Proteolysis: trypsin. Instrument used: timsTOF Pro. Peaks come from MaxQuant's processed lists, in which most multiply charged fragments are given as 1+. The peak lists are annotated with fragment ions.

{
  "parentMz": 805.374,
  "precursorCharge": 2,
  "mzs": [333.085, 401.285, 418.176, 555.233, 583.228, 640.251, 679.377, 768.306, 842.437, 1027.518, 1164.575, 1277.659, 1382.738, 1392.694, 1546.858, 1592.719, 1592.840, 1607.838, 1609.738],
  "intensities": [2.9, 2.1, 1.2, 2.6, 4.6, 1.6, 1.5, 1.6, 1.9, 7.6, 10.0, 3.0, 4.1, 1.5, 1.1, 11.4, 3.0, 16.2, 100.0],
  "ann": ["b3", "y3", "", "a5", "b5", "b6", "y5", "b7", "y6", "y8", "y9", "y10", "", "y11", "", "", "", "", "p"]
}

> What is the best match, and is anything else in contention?
1) C(cam)GDIHGQYYDLLR	0.99

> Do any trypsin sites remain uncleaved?
None were missed.

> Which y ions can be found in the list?
y3, y5, y6, y8, y9, y10 and y11.

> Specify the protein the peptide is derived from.
Serine/threonine-protein phosphatase PP1-alpha catalytic subunit (Ppp1ca, P62137), residues 62 to 74; the same sequence is also encoded elsewhere (other genes: 1).

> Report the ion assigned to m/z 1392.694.
The ion y11 accounts for m/z 1392.694: the last 11 residues (DIHGQYYDLLR), charge 1+.